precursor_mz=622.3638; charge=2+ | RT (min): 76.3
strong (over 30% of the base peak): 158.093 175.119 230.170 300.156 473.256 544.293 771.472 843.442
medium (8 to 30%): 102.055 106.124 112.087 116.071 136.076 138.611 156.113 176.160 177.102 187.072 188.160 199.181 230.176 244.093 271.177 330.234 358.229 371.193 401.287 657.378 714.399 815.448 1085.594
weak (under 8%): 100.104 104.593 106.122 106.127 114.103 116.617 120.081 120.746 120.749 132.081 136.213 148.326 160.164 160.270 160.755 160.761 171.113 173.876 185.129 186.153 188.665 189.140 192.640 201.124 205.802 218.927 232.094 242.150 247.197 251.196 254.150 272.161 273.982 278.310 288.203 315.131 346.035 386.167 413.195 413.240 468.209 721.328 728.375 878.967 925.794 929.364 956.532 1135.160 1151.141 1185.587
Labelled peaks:
y1 +R	175.119
y2 +I	288.203
y3 +L	401.287
y7	771.472
b1 +(+229.16)-Q	358.229
b2 +D	473.256
b3 +A	544.293
b4 +I	657.378
b5 +G	714.399
b6 +E	843.442
b7 +L	956.532
y1-NH3	158.093
y2-NH3	271.177
a1	330.234
a6	815.448
int(IG)	171.113
int(AI)	185.129
int(DA)	187.072
int(AIG)	242.150
int(DAI)	300.156
int(AIGE)	371.193
int(IGEL)	413.240
Imm-E	102.055
Imm-R-NH3	112.087
tag ion	230.170
Proposed peptide: (+229.16)-QDAIGELIR
Certainty: 0.99
Mods: a TMT 6/10/11-plex tag on the N-terminus
Formula: C51[13C]4H95N14[15N]O17
Precursor mass error: -0.4 ppm
Explained intensity: 62%
Bond coverage: 8 of 8
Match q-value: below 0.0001
Protein match: Probable DNA mismatch repair protein Msh6 (Msh6, Q9VUM0)
Location: 632-640

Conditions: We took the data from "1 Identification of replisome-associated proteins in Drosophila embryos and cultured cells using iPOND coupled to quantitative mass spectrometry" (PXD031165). The sample is from Drosophila melanogaster. Conditions of this sample: material: whole embryos; time: 3-5 h after egg laying (post-MZT); extract: iPOND streptavidin pull-down of EdU-labelled nascent chromatin; multiplexed conditions: EdU pulse and thymidine chase replicates. Cleaved with trypsin. Frag. method: HCD.